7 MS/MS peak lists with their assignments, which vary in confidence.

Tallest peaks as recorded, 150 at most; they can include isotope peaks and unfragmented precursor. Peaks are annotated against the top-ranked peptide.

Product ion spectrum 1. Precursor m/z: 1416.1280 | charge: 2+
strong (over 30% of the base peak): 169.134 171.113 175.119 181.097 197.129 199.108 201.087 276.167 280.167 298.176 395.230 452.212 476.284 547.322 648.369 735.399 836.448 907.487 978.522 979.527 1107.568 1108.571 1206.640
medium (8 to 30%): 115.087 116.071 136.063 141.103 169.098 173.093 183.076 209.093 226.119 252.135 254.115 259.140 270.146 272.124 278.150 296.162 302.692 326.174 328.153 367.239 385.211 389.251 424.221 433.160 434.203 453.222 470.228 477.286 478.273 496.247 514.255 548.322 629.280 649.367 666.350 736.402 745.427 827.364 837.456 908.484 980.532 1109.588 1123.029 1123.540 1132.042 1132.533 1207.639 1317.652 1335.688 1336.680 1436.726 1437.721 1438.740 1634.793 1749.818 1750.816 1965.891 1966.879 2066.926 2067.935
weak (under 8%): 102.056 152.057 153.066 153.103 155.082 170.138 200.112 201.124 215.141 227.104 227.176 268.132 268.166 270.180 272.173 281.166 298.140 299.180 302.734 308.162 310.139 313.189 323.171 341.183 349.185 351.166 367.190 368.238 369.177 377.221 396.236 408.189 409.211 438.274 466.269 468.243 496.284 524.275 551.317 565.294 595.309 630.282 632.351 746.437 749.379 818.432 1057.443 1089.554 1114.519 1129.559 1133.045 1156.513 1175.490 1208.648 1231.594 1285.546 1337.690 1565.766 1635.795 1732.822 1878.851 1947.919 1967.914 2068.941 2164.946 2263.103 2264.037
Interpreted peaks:
175.119 y1
276.167 y2
389.251 y3
476.284 y4
547.322 y5
648.369 y6
735.399 y7
836.448 y8
907.487 y9
978.522 y10
1107.568 y11
1206.640 y12
1335.688 y13
1436.726 y14
1565.766 y15
201.087 b2
272.124 b3
369.177 b4
470.228 b5
666.350 b7
259.140 y2-NH3
818.432 y8-H2O
1089.554 y11-H2O
1634.793 y16-H3PO4
1749.818 y17-H3PO4
1878.851 y18-H3PO4
1965.891 y19-H3PO4
2066.926 y20-H3PO4
1132.042 y22-H3PO4(2+)
183.076 b2-H2O
254.115 b3-H2O
351.166 b4-H2O
452.212 b5-H2O
749.379 b8-H2O
102.056 a1
173.093 a2
341.183 a4
141.103 int. AP-CO
169.098 int. AP
169.134 int. PV-CO
171.113 int. PT-CO
181.097 int. PT-H2O
197.129 int. PV
199.108 int. PT
201.124 int. VT
215.141 int. LT
252.135 int. APT-H2O
270.146 int. APT
278.150 int. PTP-H2O
280.167 int. TPV-H2O
296.162 int. PTP
298.176 int. TPV
385.211 int. PVTS
395.230 int. PTPV
433.160 int. TSED
514.255 int. PVTSE
629.280 int. PVTSED
170.138 int. PV-CO M+1
200.112 int. PT M+1
299.180 int. TPV M+1
396.236 int. PTPV M+1
477.286 y4 M+1
548.322 y5 M+1
630.282 int. PVTSED M+1
649.367 y6 M+1
736.402 y7 M+1
837.456 y8 M+1
908.484 y9 M+1
979.527 y10 M+1
980.532 y10 M+2
1108.571 y11 M+1
1207.639 y12 M+1
1208.648 y12 M+2
1336.680 y13 M+1
1337.690 y13 M+2
1437.721 y14 M+1
1635.795 y16-H3PO4 M+1
1750.816 y17-H3PO4 M+1
1966.879 y19-H3PO4 M+1
2067.935 y20-H3PO4 M+1
2068.941 y20-H3PO4 M+2
Best hit: EAAPTPVTSEDS(ph)ETEVEAATSTASLTR at M+1
Match probability: 0.98
Molecular formula: C112H185N30O53P
Calculated mass: 2829.2441 Da
Order not shown by the fragments: E1-A2, P6-V7, T8-S12

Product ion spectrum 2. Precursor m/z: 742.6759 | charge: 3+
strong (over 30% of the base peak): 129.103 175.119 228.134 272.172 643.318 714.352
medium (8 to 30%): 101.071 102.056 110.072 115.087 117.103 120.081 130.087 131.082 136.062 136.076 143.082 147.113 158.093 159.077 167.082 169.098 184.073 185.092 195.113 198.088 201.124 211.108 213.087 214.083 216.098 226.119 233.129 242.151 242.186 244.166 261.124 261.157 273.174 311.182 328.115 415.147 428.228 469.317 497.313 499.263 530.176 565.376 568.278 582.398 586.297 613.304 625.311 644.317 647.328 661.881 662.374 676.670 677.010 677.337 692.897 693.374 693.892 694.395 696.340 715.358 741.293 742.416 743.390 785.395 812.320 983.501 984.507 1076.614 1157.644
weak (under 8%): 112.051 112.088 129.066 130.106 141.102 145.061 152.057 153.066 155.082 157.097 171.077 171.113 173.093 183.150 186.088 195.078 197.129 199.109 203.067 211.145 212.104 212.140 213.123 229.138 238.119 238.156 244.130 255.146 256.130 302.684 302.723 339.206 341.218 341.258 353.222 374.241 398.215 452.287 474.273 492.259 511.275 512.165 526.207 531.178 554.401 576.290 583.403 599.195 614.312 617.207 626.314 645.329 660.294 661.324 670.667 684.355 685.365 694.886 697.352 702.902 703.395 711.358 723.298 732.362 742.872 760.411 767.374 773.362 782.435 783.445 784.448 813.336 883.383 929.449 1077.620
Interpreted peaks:
175.119 y1
272.172 y2
526.207 y4
812.320 y8
883.383 y9
242.186 b2
341.258 b3
469.317 b4
582.398 b5
158.093 y1-NH3
255.146 y2-NH3
428.228 y4-H3PO4
499.263 y5-H3PO4
586.297 y6-H3PO4
643.318 y7-H3PO4
714.352 y8-H3PO4
785.395 y9-H3PO4
929.449 y11-H3PO4
452.287 b4-NH3
565.376 b5-NH3
554.401 a5
198.088 int. GSA-H2O
216.098 int. GSA
328.115 int. PDD
339.206 int. QIP
341.218 int. VQI
415.147 int. PDDS
530.176 int. PDDSD
617.207 int. PDDSDS
101.071 immonium Q
112.088 immonium R-NH3
273.174 y2 M+1
531.178 int. PDDSD M+1
583.403 b5 M+1
644.317 y7-H3PO4 M+1
715.358 y8-H3PO4 M+1
Best hit: LKVQIPDDSDSGSAAGSASS(ph)PR at M+1
Match probability: 0.90
Lower-ranked matches: LKVQIPDDSDSGSAAGSAS(ph)SPR at M+1 0.10
Same sequence; the site is what is uncertain.
Molecular formula: C87H146N27O39P
Calculated mass: 2224.0009 Da
Order not shown by the fragments: L1-K2, P6-S13, A15-A18, S19-S20

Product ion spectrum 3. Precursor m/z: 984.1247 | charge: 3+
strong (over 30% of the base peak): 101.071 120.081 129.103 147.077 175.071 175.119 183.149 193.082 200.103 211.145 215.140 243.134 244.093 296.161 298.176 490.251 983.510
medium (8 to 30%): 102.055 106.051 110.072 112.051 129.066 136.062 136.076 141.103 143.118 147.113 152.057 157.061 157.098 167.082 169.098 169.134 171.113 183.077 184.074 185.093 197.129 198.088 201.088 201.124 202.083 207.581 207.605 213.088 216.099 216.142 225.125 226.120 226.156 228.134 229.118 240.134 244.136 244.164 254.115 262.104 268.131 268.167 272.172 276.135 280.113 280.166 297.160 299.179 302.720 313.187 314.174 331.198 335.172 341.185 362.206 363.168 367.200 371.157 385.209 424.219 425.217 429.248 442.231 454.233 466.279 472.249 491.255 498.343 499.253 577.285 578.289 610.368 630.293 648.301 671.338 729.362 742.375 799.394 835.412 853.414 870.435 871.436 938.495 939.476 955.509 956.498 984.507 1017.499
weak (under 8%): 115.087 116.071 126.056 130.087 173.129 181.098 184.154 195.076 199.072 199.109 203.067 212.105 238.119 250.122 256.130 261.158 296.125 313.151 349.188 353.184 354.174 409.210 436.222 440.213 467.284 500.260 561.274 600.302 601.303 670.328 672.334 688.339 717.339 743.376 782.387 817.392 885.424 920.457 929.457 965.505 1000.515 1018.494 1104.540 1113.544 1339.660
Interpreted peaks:
175.119 y1
349.188 y3
436.222 y4
425.217 y8(2+)
226.120 b2
454.233 b4
440.213 b8-H2O(2+)
101.071 a1
102.055 immonium E
120.081 immonium F
136.076 immonium Y
Best hit: QPVEEARSSESLASM(ox)GFGGYGAERSSSR at M+2
Match probability: 0.40

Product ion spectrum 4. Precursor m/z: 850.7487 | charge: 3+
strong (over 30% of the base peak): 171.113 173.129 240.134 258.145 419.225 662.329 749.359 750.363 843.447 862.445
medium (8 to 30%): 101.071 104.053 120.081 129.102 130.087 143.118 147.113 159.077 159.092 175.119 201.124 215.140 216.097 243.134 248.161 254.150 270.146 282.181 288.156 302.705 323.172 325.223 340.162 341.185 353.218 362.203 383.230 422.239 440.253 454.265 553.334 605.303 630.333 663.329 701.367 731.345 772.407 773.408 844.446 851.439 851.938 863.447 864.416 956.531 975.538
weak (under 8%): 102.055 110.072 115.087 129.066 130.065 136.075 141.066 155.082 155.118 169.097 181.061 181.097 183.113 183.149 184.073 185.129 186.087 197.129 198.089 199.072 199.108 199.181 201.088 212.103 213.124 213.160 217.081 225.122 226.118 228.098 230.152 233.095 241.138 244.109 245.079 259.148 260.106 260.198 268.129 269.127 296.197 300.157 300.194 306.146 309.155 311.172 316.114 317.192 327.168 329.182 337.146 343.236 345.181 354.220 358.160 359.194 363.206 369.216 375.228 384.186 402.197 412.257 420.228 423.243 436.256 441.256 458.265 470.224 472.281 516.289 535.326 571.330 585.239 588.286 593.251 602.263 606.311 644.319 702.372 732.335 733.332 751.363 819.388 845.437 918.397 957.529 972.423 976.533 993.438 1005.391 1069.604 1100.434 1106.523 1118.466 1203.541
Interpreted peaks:
175.119 y1
317.192 y3
516.289 y5
630.333 y6
701.367 y7
772.407 y8
843.447 y9
956.531 y10
1069.604 y11
186.087 b2
470.224 b9(2+)
269.127 b3-H2O
602.263 b11-H2O(2+)
101.071 immonium Q
104.053 immonium M
110.072 immonium H
702.372 y7 M+1
773.408 y8 M+1
844.446 y9 M+1
957.529 y10 M+1
Best hit: ANTISHVDTTT(ph)MQLIAAANAQAAR at M+1
Match probability: 0.10
Lower-ranked matches: ANTIS(ph)HVDTTTMQLIAAANAQAAR at M+1 0.10; ANT(ph)ISHVDTTTMQLIAAANAQAAR at M+1 0.10
Same sequence; the site is what is uncertain.

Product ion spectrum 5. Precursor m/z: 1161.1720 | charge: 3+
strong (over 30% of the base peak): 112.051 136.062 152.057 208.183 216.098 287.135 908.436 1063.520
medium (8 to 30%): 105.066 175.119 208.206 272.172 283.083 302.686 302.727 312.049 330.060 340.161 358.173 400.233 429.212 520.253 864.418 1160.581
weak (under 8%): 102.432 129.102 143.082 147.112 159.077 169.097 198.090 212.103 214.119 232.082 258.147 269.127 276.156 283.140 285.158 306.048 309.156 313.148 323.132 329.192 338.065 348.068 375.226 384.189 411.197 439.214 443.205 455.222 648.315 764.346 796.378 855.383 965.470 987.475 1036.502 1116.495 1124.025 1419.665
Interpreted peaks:
147.112 y1
276.156 y2
375.226 y3
648.315 y6
908.436 y8
216.098 b2
287.135 b3
358.173 b4
429.212 b5
129.102 y1-H2O
258.147 y2-H2O
198.090 b2-H2O
269.127 b3-H2O
340.161 b4-H2O
411.197 b5-H2O
214.119 int. AAA
283.140 int. APN
285.158 int. AAAA
Best hit: SQAAAASGASS(ph)PAPNAS(ph)PAPASSAYNKPYTGDVEK at M+1
Match probability: 0.20
Lower-ranked matches: SQAAAAS(ph)GASSPAPNAS(ph)PAPASSAYNKPYTGDVEK at M+1 0.10; SQAAAASGASS(ph)PAPNASPAPASS(ph)AYNKPYTGDVEK at M+1 0.10; SQAAAASGASS(ph)PAPNASPAPAS(ph)SAYNKPYTGDVEK at M+1 0.05
Same sequence; the site is what is uncertain.

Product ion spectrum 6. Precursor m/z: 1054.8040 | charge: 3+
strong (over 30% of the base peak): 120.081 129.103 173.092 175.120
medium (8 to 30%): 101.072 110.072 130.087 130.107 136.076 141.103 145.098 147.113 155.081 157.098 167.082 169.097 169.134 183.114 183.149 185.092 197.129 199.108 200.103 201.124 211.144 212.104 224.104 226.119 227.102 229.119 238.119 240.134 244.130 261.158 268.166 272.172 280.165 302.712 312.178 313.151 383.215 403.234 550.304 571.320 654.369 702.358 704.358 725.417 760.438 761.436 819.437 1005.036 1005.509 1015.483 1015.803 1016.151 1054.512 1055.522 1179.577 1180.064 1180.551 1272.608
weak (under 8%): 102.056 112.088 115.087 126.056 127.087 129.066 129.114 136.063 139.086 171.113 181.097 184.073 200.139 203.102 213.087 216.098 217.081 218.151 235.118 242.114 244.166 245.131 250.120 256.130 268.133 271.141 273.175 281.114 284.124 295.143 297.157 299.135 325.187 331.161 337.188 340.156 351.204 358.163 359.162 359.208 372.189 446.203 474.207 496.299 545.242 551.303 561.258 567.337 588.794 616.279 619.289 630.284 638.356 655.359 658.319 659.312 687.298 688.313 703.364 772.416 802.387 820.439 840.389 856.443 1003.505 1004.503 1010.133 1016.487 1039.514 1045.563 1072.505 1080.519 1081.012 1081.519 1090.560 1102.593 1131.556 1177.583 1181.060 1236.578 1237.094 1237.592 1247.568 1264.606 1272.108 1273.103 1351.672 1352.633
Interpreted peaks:
175.120 y1
312.178 y2
383.215 y3
496.299 y4
567.337 y5
654.369 y6
725.417 y7
856.443 y8
1003.505 y9
1090.560 y10
1177.583 y11
1264.606 y12
173.092 b2
244.130 b3
372.189 b4
550.304 y5-NH3
1247.568 y12-NH3
155.081 b2-H2O
226.119 b3-H2O
145.098 a2
271.141 int. AAQ
101.072 immonium Q
110.072 immonium H
112.088 immonium R-NH3
120.081 immonium F
129.114 immonium R
245.131 b3 M+1
551.303 y5-NH3 M+1
1004.503 y9 M+1
1005.509 y9 M+2
Best hit: TAAQFSVS(ph)PSTFQS(ph)PISSSSFMASALAHR at M+2
Match probability: 0.35
Lower-ranked matches: TAAQFS(ph)VSPSTFQS(ph)PISSSSFMASALAHR at M+2 0.15; TAAQFS(ph)VS(ph)PSTFQSPISSSSFMASALAHR at M+2 0.10; TAAQFSVSPSTFQS(ph)PIS(ph)SSSFMASALAHR at M+2 0.05
Same sequence; the site is what is uncertain.

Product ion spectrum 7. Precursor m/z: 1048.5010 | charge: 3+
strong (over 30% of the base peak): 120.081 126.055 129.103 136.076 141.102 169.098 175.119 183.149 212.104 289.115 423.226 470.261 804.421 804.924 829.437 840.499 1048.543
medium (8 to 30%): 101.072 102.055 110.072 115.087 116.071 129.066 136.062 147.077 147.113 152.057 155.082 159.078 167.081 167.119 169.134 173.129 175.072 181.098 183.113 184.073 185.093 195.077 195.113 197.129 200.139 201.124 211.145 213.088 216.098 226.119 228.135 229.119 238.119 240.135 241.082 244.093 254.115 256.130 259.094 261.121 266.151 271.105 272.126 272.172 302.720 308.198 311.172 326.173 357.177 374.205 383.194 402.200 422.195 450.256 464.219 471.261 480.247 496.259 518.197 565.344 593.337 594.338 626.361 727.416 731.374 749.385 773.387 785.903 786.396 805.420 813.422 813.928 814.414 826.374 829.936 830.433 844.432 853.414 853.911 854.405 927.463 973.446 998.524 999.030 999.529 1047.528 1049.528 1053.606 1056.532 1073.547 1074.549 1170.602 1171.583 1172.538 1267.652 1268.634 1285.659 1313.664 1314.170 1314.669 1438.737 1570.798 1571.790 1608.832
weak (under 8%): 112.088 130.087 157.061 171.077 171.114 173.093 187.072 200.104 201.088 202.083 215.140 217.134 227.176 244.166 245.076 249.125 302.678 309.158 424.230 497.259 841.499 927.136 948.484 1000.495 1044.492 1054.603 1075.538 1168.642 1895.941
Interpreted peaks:
147.113 y1
470.261 y4
626.361 y5
727.416 y6
840.499 y7
1053.606 y9
1168.642 y10
1570.798 y14
785.903 y14(2+)
1895.941 y17
948.484 y17(2+)
175.072 b2
289.115 b3
402.200 b4
129.103 y1-H2O
130.087 y1-NH3
157.061 b2-H2O
271.105 b3-H2O
147.077 a2
261.121 a3
374.205 a4
102.055 immonium E
112.088 immonium R-NH3
471.261 y4 M+1
841.499 y7 M+1
1054.603 y9 M+1
1571.790 y14 M+1
Best hit: SSNLPPIDGISS(ph)PVEPSSMDNVLTRPPEK
Match probability: 0.70
Lower-ranked matches: SSNLPPIDGIS(ph)SPVEPSSMDNVLTRPPEK 0.20
Same sequence; the site is what is uncertain.

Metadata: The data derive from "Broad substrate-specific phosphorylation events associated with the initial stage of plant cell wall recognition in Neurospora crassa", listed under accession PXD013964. The sample was taken from Neurospora crassa. Mycelia lysed, reduced, alkylated, trypsin digested, C18 desalted; 200 µg peptides enriched for phosphopeptides by Fe3+-NTA IMAC; label-free LC-MS/MS on Q Exactive (HF) for global and phospho-proteome. Digestion: trypsin.